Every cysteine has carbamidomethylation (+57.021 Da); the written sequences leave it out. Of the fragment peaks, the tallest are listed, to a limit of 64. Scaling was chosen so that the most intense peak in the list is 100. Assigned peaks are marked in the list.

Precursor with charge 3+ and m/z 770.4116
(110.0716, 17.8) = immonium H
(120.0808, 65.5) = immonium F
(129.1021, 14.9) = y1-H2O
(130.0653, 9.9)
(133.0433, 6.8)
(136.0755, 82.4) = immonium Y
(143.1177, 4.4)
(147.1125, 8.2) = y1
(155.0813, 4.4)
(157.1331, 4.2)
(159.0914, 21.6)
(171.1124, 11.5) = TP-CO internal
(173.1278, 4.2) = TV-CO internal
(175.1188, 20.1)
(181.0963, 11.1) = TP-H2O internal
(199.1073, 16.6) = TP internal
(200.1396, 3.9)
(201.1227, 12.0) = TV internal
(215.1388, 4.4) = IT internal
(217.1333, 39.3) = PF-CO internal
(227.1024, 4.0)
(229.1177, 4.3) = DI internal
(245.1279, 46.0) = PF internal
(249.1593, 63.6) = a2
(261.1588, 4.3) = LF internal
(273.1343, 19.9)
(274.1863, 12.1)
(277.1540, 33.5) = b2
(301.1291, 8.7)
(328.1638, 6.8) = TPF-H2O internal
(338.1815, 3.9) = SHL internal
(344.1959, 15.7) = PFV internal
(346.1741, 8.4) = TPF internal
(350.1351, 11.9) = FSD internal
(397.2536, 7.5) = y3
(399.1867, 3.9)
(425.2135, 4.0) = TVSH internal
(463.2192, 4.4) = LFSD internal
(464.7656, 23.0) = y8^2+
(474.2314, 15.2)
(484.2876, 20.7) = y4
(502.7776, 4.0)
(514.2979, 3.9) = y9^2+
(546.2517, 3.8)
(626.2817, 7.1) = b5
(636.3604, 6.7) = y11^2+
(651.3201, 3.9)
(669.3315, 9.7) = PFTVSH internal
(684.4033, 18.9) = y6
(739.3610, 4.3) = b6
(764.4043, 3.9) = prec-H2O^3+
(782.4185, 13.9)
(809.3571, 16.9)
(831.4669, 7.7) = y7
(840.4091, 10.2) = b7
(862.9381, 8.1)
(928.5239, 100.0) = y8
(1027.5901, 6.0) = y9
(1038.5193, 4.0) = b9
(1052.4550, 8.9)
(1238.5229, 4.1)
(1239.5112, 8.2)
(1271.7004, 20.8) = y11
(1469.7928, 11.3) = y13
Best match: YLFSDITPTPFVPFTVSHLK
Probability: 0.99
Other candidates: none found
Monoisotopic mass: 2308.2144 Da; Precursor mass error: -0.6 ppm; Backbone bonds with an ion: 12 of 19; From protein: Phosphopentomutase (PGM2, Q96G03); Position in protein: 136-155; Precursor neutral mass: 2308.213 Da; Residues the ladder does not order: Y1-L2, F3-D5, P8-T9, P10-F11, T15-V16, H18-L19

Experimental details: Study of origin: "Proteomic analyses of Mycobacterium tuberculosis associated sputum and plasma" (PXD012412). Species listed for the study: Mycobacterium tuberculosis and Homo sapiens. Conditions of this sample: extract: FASP tryptic digest. Proteolysis: trypsin. Spectra were recorded on Q Exactive using HCD fragmentation.